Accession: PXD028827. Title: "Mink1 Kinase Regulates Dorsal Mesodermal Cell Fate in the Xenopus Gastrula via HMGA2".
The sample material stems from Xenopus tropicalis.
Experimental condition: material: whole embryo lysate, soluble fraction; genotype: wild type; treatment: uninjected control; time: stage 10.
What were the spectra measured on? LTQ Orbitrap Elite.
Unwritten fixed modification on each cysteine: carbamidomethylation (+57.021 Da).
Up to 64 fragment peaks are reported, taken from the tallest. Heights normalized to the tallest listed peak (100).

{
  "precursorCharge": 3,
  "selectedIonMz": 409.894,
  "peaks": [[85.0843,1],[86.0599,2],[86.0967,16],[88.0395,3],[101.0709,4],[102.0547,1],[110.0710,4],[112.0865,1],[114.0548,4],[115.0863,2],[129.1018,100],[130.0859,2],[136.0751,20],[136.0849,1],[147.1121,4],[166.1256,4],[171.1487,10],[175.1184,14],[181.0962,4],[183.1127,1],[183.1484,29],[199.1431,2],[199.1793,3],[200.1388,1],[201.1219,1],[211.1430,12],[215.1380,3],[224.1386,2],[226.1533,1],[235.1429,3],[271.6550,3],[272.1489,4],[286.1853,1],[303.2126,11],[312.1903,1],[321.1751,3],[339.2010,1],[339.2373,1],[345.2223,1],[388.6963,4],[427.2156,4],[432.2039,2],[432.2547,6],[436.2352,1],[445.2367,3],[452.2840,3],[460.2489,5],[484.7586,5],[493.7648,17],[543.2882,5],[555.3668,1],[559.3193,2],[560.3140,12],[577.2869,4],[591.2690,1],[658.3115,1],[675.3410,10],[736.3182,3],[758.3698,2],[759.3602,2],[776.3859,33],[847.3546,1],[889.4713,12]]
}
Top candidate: (ac)-AKPLTDQEKR 0.55 or AK(ac)PLTDQEKR 0.40
Measured neutral mass: 1226.660 Da
Peaks accounted for for the first candidate: 86.0599: a1; 86.0967: imm(L/I); 88.0395: imm(D); 101.0709: imm(Q); 102.0547: imm(E); 112.0865: imm(R-NH3); 114.0548: b1; 175.1184: y1; 183.1484: internal-PL-CO; 211.1430: internal-PL; 215.1380: internal-LT; 224.1386: b2-H2O; 226.1533: internal-KP; 271.6550: y4-H2O 2+; 272.1489: y4-NH3 2+; 286.1853: y2-NH3; 303.2126: y2; 312.1903: internal-PLT; 339.2010: b3; 339.2373: internal-KPL; 388.6963: y6 2+; 427.2156: internal-PLTD; 432.2547: y3; 436.2352: y7-H2O 2+; 445.2367: y7 2+; 452.2840: b4; 484.7586: y8-H2O 2+; 493.7648: y8 2+; 543.2882: y4-NH3; 560.3140: y4; 658.3115: y5-NH3; 675.3410: y5; 758.3698: y6-H2O; 759.3602: y6-NH3; 776.3859: y6; 889.4713: y7